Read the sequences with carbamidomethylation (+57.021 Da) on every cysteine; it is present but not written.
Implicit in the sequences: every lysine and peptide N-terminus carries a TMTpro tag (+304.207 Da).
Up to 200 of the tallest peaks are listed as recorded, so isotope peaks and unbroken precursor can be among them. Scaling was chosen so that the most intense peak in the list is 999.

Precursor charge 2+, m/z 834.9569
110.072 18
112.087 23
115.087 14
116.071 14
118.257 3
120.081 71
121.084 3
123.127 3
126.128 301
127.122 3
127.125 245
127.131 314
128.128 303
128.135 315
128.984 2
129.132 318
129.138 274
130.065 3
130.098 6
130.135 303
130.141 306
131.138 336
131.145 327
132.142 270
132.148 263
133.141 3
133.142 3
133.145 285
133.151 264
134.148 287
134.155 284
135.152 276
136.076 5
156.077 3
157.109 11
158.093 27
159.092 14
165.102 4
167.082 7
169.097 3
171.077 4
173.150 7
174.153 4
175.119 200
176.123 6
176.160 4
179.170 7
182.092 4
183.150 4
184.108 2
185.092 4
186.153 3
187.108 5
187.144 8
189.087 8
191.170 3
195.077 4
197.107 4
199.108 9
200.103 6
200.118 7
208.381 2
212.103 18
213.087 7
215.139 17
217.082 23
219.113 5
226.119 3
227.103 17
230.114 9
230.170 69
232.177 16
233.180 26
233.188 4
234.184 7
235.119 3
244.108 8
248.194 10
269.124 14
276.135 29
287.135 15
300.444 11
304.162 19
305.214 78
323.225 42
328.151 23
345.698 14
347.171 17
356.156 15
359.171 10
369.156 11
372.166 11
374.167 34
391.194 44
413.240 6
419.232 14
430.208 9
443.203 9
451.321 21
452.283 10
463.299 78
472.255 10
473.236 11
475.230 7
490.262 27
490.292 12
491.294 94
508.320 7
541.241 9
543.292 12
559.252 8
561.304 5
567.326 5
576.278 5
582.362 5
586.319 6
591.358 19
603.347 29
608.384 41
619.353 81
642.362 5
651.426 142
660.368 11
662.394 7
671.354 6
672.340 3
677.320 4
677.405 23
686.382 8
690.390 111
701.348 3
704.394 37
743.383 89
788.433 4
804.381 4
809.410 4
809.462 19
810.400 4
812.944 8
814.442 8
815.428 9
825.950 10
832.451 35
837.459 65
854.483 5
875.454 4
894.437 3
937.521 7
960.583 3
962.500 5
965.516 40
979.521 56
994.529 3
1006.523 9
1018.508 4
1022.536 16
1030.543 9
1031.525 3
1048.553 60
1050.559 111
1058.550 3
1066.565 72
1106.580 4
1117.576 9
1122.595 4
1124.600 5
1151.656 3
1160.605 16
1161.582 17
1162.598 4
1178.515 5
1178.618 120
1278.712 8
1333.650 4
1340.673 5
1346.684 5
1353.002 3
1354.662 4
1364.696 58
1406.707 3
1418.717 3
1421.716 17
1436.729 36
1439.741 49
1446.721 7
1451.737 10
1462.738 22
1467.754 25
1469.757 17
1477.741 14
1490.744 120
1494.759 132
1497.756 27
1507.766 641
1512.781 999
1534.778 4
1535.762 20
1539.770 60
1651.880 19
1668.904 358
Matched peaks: 175.119 -> y1 +R, 304.162 -> y2 +E, 391.194 -> y3 +S, 490.262 -> y4 +V, 603.347 -> y5 +L, 704.394 -> y6 +T, 832.451 -> y7 +Q, 979.521 -> y8 +F, 1050.559 -> y9 +A, 1178.618 -> y10 +Q, 491.294 -> b1 +W, 619.353 -> b2 +Q, 690.390 -> b3 +A, 837.459 -> b4 +F, 965.516 -> b5 +Q, 1066.565 -> b6 +T, 1278.712 -> b8 +LV, 157.109 -> y1-H2O, 158.093 -> y1-NH3, 287.135 -> y2-NH3, 374.167 -> y3-NH3, 472.255 -> y4-H2O, 473.236 -> y4-NH3, 586.319 -> y5-NH3, 686.382 -> y6-H2O, 814.442 -> y7-H2O, 815.428 -> y7-NH3, 962.500 -> y8-NH3, 1160.605 -> y10-H2O, 1161.582 -> y10-NH3, 1048.553 -> b6-H2O, 463.299 -> a1, 591.358 -> a2, 662.394 -> a3, 809.462 -> a4, 937.521 -> a5, 825.950 -> parent-H2O++, 1668.904 -> parent, 347.171 -> QAF internal, 475.230 -> QAFQ internal, 112.087 -> immonium R-NH3, 120.081 -> immonium F, 159.092 -> immonium W, 305.214 -> cleaved tag, 126.128 -> tag reporter, 127.122 -> tag reporter, 127.125 -> tag reporter, 127.131 -> tag reporter, 128.128 -> tag reporter, 128.135 -> tag reporter, 129.132 -> tag reporter, 129.138 -> tag reporter, 130.135 -> tag reporter, 130.141 -> tag reporter, 131.138 -> tag reporter, 131.145 -> tag reporter, 132.142 -> tag reporter, 132.148 -> tag reporter, 133.141 -> tag reporter, 133.142 -> tag reporter, 133.145 -> tag reporter, 133.151 -> tag reporter, 134.148 -> tag reporter, 134.155 -> tag reporter, 135.152 -> tag reporter, 121.084 -> immonium F M+1, 176.123 -> y1 M+1
Shortlist:
#1 WQAFQTLVSER, 99%
PTMs: only the fixed ones
Molecular formula: C70[13C]7H118N18[15N]2O21
Theoretical neutral mass: 1667.8956 Da
Explained intensity: 68%
Bond coverage: 10 of 10
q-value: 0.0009
Protein match: Spectrin beta chain, erythrocytic (SPTB, P11277)
Taxon: Homo sapiens
Order not fixed by the main ion series: none

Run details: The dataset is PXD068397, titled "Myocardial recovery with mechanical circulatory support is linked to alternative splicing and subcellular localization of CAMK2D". Source organism: Homo sapiens. Proteolytic enzyme: trypsin. Tandem mass spectra were obtained on Q Exactive HF-X. Where isotope peaks gave a fragment's charge, it was converted to its singly charged m/z.